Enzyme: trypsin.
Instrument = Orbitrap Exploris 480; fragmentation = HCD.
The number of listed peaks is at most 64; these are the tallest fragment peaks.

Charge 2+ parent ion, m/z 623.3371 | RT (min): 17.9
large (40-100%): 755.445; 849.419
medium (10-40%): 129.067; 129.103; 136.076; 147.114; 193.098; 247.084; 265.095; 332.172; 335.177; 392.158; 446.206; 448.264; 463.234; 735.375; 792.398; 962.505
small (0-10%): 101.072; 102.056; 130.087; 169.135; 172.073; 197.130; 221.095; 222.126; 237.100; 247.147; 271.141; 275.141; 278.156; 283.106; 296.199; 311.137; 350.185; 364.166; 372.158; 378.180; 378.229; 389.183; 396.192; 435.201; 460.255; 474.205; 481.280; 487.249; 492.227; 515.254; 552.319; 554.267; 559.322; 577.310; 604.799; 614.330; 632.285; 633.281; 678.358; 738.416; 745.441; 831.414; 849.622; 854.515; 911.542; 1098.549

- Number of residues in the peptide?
  The peptide is 13 residues long.

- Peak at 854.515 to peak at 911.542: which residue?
  With a residue mass of 57.021, glycine (G) matches the gap of 57.027.

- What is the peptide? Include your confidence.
  GYNGVPVVNAAGK [very high]

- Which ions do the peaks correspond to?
  147.114 [y1], 460.255 [y5], 559.322 [y6], 755.445 [y8], 378.229 [y8 2+], 854.515 [y9], 911.542 [y10], 221.095 [b2], 392.158 [b4], 129.103 [y1-H2O], 130.087 [y1-NH3], 738.416 [y8-NH3], 474.205 [b5-NH3], 193.098 [a2], 364.166 [a4], 614.330 [precursor-H2O 2+], 271.141 [int(NGV)], 296.199 [int(VPV)], 481.280 [int(PVVNA)], 552.319 [int(PVVNAA)], 136.076 [imm(Y)]